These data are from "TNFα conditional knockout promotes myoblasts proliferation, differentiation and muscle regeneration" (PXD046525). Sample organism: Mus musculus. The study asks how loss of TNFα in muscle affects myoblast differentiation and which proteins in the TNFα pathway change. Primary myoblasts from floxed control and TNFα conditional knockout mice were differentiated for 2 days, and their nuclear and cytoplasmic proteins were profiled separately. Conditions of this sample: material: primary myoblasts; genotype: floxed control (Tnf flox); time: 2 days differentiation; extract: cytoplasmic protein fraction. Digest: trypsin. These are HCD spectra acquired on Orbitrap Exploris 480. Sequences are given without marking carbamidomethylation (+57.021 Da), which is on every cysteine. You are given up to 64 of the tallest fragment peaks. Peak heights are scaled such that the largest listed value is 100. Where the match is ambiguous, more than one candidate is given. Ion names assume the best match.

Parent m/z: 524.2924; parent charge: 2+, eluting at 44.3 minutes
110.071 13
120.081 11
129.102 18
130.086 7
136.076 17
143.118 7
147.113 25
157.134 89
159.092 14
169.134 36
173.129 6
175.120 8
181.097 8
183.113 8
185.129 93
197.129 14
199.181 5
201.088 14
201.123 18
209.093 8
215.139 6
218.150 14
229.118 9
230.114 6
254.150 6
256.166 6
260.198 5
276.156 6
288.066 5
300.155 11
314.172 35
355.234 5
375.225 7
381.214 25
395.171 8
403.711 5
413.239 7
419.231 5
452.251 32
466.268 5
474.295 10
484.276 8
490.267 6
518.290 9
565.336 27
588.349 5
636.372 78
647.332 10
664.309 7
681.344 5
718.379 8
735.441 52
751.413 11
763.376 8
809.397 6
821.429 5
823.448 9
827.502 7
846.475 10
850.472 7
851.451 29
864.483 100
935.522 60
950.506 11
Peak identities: [(147.113, "y1 +K"), (260.198, "y2 +L"), (681.344, "y5 +YEE"), (851.451, "y7 +GL"), (197.129, "b2 +PV"), (254.150, "b3 +G"), (129.102, "y1-H2O"), (130.086, "y1-NH3"), (169.134, "a2"), (136.076, "Y immonium")]
Best candidate: PVGLYEELK
Match probability: 0.95
Modifications: none; Formula: C49H78N10O15; Calculated mass: 1046.5648 Da; Matched intensity: 15%; Backbone bonds with an ion: 5 of 8; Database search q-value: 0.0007; Protein: Multiple inositol polyphosphate phosphatase 1 (Minpp1, Q9Z2L6); Taxon: Mus musculus